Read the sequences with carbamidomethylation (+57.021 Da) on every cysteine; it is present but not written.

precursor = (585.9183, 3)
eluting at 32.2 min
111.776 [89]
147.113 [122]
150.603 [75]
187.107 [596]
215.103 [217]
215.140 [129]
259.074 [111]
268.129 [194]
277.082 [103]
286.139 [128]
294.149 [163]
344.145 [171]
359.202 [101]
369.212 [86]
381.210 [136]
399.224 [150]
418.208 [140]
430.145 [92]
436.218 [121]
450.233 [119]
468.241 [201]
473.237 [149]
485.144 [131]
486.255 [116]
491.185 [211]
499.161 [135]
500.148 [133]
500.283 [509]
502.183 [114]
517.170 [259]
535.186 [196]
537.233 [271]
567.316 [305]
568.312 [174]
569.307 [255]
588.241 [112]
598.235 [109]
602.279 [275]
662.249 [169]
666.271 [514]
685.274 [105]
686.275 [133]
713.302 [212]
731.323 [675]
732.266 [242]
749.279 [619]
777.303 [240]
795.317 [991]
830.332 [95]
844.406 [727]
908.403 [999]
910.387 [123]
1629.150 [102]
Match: DVEM[Oxidation]GNSVIEENEM[Oxidation]K
ID confidence: 0.99
Other possibilities: none found
Modifications: oxidation on M4 and oxidation on M14
Elemental formula: C69H114N18O31S2
Calculated mass: 1754.7339 Da
Explained intensity: 58%
Protein match: Excitatory amino acid transporter 1 (Slc1a3, P24942)
Organism: Rattus norvegicus
Ions assigned: 147.113 = y1+, 294.149 = y2+, 537.233 = y4+, 666.271 = y5+, 795.317 = y6+, 908.403 = y7+, 215.103 = b2+, 344.145 = b3+, 491.185 = b4+, 662.249 = b6+, 749.279 = b7+, 473.237 = y4-CH4SO+, 602.279 = y5-CH4SO+, 731.323 = y6-CH4SO+, 777.303 = y6-H2O+, 844.406 = y7-CH4SO+, 685.274 = b7-CH4SO+, 830.332 = b8-H2O+, 187.107 = a2+

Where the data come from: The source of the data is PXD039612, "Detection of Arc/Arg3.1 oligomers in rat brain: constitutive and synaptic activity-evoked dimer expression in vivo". Sample from Rattus norvegicus. Protease for the digest: trypsin. Acquisition: HCD on Orbitrap Exploris 480.